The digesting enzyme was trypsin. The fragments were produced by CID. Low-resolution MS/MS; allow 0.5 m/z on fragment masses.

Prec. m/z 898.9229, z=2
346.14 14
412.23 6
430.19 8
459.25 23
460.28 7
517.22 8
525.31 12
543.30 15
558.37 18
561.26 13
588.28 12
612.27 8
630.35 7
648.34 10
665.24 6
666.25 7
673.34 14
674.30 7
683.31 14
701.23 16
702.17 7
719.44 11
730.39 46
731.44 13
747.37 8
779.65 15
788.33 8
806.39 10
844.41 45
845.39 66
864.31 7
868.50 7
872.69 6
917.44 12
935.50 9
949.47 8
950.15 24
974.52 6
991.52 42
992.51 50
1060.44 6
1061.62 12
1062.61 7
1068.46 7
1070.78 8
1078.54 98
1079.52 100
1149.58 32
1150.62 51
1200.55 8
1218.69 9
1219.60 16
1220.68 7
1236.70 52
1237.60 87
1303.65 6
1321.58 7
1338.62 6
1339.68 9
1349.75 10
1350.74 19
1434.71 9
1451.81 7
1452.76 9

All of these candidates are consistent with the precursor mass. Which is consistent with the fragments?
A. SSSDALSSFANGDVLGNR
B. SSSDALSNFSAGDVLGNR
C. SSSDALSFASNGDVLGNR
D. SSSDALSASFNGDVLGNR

Final answer: D, SSSDALSASFNGDVLGNR.

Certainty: 99%
Explained peaks: 346.14 [y3] | 430.19 [b5-H2O] | 459.25 [y4] | 460.28 [y4 M+1] | 543.30 [b6-H2O] | 558.37 [y5] | 561.26 [b6] | 630.35 [b7-H2O] | 648.34 [b7] | 673.34 [y6] | 674.30 [y6 M+1] | 701.23 [b8-H2O] | 702.17 [b8-H2O M+1] | 719.44 [b8] | 730.39 [y7] | 731.44 [y7 M+1] | 788.33 [b9-H2O] | 806.39 [b9] | 844.41 [y8] | 935.50 [b10-H2O] | 974.52 [y9-NH3] | 991.52 [y9] | 1060.44 [y10-H2O] | 1078.54 [y10] | 1149.58 [y11] | 1219.60 [y12-NH3] | 1220.68 [y12-NH3 M+1] | 1236.70 [y12] | 1321.58 [b14-NH3] | 1338.62 [b14] | 1349.75 [y13] | 1434.71 [b15-NH3] | 1451.81 [b15]